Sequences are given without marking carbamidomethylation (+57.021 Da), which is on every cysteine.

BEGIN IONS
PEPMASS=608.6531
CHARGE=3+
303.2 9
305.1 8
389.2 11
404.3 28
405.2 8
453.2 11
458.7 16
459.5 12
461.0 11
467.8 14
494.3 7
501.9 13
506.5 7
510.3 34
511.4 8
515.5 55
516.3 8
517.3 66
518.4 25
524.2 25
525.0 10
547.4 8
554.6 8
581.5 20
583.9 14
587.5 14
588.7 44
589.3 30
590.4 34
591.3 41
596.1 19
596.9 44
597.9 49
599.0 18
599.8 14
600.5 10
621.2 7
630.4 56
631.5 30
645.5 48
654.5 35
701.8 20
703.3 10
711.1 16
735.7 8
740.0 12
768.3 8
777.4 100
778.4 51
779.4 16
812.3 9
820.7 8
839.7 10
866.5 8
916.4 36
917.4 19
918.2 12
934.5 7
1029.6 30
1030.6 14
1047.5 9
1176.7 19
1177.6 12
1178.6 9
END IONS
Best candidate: EAIKESM[Oxidation]ELFLLQEK 99%
Molecular formula: C81H134N18O27S
Calculated monoisotopic mass: 1822.9387 Da
Residues whose order the peaks leave open: E1-A2, I3-S6, Q13-K15
Fragment matches: [(777.4, "y6"), (517.3, "y4"), (630.4, "y5"), (515.5, "b9-H2O^2"), (778.4, "y6 iso1"), (597.9, "b10^2"), (645.5, "b11-H2O^2"), (654.5, "b11^2"), (510.3, "y8^2"), (631.5, "y5 iso1"), (404.3, "y3"), (524.2, "b9^2"), (518.4, "y4 iso1"), (711.1, "b12^2"), (458.7, "b8-H2O^2"), (467.8, "b8^2"), (583.9, "y9^2"), (389.2, "y6^2"), (839.7, "b14^2 or y14-NH3^2"), (812.3, "y13^2"), (1047.5, "b9"), (405.2, "y3 iso1"), (934.5, "b8")]

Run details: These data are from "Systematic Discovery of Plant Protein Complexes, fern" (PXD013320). The sample analysed here came from Ceratopteris richardii. Recorded for this sample: run type: fraction series; material: frond extract; extract: native extract, size exclusion chromatography. The proteins underwent trypsin digestion. Recorded on Orbitrap Fusion. MS2 resolution: low (0.5 m/z tolerance).